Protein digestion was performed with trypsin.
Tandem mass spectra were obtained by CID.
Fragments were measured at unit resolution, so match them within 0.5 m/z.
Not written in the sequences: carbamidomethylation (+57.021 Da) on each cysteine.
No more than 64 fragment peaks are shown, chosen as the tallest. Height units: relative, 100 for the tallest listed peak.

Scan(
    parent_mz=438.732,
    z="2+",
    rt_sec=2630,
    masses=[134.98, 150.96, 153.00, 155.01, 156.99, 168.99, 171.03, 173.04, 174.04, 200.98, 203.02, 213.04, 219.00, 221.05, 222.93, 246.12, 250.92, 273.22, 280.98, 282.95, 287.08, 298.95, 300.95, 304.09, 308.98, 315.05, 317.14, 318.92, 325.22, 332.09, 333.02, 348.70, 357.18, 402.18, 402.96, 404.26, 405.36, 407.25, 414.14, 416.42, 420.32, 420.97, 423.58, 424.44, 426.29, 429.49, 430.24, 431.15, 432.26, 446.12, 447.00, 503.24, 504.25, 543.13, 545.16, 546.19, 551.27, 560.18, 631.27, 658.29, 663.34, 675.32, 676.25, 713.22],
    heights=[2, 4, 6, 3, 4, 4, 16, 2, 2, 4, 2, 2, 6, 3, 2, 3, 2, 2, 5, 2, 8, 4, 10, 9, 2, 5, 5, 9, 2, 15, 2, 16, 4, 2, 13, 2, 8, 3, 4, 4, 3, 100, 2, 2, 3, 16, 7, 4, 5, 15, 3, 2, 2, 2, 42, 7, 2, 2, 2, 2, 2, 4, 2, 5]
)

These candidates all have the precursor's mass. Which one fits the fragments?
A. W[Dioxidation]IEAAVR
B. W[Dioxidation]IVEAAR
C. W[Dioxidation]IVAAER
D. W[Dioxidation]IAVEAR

W[Dioxidation]IVEAAR, option B. Tally of matched b and y ions: 5 for A, 10 for B, 7 for C and 7 for D.

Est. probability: 90%
Peak labels:
mz,ion
156.99,y1-H2O
246.12,y2
304.09,a2
317.14,y3
332.09,b2
402.96,a3
429.49,prec-H2O^2+
446.12,y4
447.00,y4 isotope
545.16,y5
546.19,y5 isotope
560.18,b4
658.29,y6